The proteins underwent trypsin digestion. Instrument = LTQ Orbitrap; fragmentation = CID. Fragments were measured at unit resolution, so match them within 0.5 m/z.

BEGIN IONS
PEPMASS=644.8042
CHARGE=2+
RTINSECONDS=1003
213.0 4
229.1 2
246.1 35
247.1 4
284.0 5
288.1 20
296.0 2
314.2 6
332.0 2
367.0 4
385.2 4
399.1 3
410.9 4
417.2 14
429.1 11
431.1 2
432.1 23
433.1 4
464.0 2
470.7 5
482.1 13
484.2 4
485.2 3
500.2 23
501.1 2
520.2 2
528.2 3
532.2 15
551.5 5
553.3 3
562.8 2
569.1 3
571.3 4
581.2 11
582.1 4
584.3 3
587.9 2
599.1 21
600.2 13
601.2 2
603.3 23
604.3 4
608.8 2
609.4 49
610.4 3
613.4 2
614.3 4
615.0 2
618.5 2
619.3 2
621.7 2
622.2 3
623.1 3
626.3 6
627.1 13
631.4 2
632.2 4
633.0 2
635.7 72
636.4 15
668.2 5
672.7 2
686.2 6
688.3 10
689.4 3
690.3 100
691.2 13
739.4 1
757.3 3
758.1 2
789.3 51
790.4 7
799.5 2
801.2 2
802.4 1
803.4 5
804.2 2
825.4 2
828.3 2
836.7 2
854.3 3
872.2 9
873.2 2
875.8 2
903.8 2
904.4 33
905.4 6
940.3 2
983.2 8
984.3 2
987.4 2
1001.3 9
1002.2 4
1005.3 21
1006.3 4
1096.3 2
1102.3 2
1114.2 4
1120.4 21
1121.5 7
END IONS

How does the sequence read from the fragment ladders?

The precursor has m/z 644.8042 and charge 2+, which gives a neutral mass of 1287.594 Da.

Starting from water plus a proton (19.018), the y series reads from the C-terminus:
y2 288.1: +269.1 = a gap, perhaps L/I + R
y3 417.2: +129.1 = E
y4 532.2: +115.0 = D
y5 603.3: +71.1 = A
y6 690.3: +87.0 = S
y7 789.3: +99.0 = V
y8 904.4: +115.1 = D
y9 1005.3: +100.9 = T
y10 1120.4: +115.1 = D
Intact peptide (MH+) less the final y ion: 168.2 = a gap, perhaps A + P

We read the b series from the N-terminus, starting from a proton (1.007):
b(n) 284.0: +283.0 = a gap, perhaps P + W
b(n) 385.2: +101.2 = T
b(n) 500.2: +115.0 = D
b(n) 599.1: +98.9 = V
b(n) 686.2: +87.1 = S
b(n) 757.3: +71.1 = A
b(n) 872.2: +114.9 = D
b(n) 1001.3: +129.1 = E
MH+ minus water minus the last b ion: 269.3 = a gap, perhaps L/I + R

Combined: <gap 168.2>DTDVSADE<gap 269.1>. These steps give only the mass of each gap.

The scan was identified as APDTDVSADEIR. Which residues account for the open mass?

AP accounts for the 168.2 gap (calc. 168.090).
IR accounts for the 269.1 gap (calc. 269.185).
Total: 1287.594 Da calculated, 1287.594 Da from the precursor.

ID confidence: 99%
Annotation:
284.0  b3+
288.1  y2+
367.0  b4-H2O+
385.2  b4+
399.1  y3-H2O+
417.2  y3+
482.1  b5-H2O+
500.2  b5+
501.1  b5+ isotope
532.2  y4+
581.2  b6-H2O+
582.1  b6-H2O+ isotope
599.1  b6+
603.3  y5+
604.3  y5+ isotope
609.4  y11++
635.7  precursor-H2O++
668.2  b7-H2O+
686.2  b7+
690.3  y6+
691.2  y6+ isotope
757.3  b8+
789.3  y7+
790.4  y7+ isotope
854.3  b9-H2O+
872.2  b9+
873.2  b9+ isotope
904.4  y8+
905.4  y8+ isotope
1001.3  b10+
1002.2  b10+ isotope
1005.3  y9+
1006.3  y9+ isotope
1102.3  y10-H2O+
1120.4  y10+
1121.5  y10+ isotope